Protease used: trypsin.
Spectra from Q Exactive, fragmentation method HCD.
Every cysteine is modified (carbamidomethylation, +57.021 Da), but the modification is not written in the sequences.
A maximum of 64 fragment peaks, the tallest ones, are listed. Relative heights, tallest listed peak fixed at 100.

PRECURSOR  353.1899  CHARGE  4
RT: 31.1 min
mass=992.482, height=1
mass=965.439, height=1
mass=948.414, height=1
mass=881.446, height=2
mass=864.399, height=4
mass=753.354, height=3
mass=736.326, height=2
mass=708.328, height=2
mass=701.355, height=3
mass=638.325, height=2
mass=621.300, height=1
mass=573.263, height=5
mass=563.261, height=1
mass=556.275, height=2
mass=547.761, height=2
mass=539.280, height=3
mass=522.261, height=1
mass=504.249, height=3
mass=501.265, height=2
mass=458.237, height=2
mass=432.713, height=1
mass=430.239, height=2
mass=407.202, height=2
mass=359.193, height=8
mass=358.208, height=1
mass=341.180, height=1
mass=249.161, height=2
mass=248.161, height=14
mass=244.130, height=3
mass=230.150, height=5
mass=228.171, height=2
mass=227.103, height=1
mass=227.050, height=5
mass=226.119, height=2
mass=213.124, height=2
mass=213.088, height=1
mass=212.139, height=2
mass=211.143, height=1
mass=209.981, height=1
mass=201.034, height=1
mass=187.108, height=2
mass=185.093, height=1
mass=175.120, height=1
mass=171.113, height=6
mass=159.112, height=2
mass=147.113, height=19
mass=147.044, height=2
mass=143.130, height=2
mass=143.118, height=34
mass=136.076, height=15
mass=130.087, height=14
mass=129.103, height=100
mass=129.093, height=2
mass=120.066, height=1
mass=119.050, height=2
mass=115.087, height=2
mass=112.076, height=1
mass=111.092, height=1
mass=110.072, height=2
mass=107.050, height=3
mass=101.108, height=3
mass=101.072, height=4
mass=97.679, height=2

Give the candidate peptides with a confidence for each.
AVKDSVRDYQTK
ID confidence: near certain
Next best: nothing close

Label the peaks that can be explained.
101.072 = imm. Q, 101.108 = imm. K, 129.103 = y1-H2O+, 130.087 = y1-NH3+, 136.076 = imm. Y, 143.118 = a2+, 147.113 = y1+, 171.113 = b2+, 230.150 = y2-H2O+, 248.161 = y2+, 358.208 = y3-H2O+, 359.193 = y3-NH3+, 458.237 = DSVR internal, 501.265 = b5+, 522.261 = y4-NH3+, 539.280 = y4+, 547.761 = y9-NH3++, 556.275 = y9++, 563.261 = RDYQ internal

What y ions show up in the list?
y1, y2, y4 and y9.

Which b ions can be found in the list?
b2 and b5.

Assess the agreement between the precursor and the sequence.
By calculation the m/z is 353.1900, which means an error of -0.4 ppm.